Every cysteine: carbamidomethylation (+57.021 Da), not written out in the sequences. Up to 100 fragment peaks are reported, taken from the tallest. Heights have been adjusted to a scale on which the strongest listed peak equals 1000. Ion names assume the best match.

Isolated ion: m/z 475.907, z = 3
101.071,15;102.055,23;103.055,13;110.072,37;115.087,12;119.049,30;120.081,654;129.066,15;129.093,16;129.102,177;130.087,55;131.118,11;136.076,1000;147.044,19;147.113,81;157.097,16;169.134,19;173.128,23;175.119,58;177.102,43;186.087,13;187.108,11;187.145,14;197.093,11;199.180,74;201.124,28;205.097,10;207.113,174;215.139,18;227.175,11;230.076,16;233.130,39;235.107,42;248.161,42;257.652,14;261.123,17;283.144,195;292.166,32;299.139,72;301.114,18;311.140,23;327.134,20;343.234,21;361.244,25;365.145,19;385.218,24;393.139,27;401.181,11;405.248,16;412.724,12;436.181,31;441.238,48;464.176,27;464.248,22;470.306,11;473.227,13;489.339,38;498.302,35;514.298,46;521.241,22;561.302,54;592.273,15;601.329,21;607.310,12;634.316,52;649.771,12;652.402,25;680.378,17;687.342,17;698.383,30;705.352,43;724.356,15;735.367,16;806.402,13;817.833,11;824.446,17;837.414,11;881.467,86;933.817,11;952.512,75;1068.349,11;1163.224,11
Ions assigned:
147.113: y1 +K
248.161: y2 +T
361.244: y3 +I
489.339: y4 +K
652.402: y5 +Y
824.446: y7 +GD
412.724: y7(2+)
881.467: y8 +G
441.238: y8(2+)
952.512: y9 +A
311.140: b2 +FY
129.102: y1-18
130.087: y1-17
343.234: y3-18
283.144: a2
101.071: AG-28 internal
129.066: AG internal
186.087: AGG internal
187.145: IT-28 internal
207.113: YA-28 internal
215.139: IT internal
230.076: GGD internal
235.107: YA internal
292.166: YK internal
299.139: YY-28 internal
301.114: AGGD internal
327.134: YY internal
393.139: GGDY internal
405.248: YKI internal
120.081: imm F
136.076: imm Y
Match: FYYAGGDYKITK, probability 99%
Molecular formula: C69H96N14O19
Monoisotopic mass: 1424.6976 Da
Cleavages seen: 9 of 11
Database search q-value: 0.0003
Observed mass: 1424.699 Da
Order not shown by the fragments: F1-Y2, G6-D7

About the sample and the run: Enzyme: trypsin. The instrument was Q Exactive, and the fragmentation method was HCD.